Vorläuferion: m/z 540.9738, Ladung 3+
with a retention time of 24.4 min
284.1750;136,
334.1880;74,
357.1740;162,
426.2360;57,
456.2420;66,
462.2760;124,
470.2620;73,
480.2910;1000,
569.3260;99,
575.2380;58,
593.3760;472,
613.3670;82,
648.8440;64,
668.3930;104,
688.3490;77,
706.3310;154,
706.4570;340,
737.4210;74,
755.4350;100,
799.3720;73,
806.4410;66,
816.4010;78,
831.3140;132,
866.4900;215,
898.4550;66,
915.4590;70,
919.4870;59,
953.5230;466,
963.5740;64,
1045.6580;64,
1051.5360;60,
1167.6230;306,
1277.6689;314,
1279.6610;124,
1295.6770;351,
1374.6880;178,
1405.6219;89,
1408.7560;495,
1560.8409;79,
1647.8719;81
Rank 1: VIIQDVSC(cam)LLPVHK, probability 99%
Modified residues: carbamidomethylation on C8 | Molecular formula: C73H125N19O20S | Monoisotopic mass: 1619.9069 Da | Error: -4.5 ppm | Explained intensity: 73% | Source protein: GATOR2 complex protein WDR59 (Wdr59, Q8C0M0)
Peaks accounted for: 284.1750 y2 | 480.2910 y4 | 593.3760 y5 | 706.4570 y6 | 866.4900 y7 | 953.5230 y8 | 1167.6230 y10 | 1295.6770 y11 | 1408.7560 y12 | 569.3260 b5 | 668.3930 b6 | 755.4350 b7 | 915.4590 b8 | 1277.6689 y11-H2O | 737.4210 b7-H2O | 334.1880 int PVH | 357.1740 int IQD | 456.2420 int IQDV | 470.2620 int IIQD

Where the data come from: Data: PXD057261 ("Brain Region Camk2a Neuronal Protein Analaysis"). The sample originates from Mus musculus. The protease here was trypsin. Run on timsTOF Pro.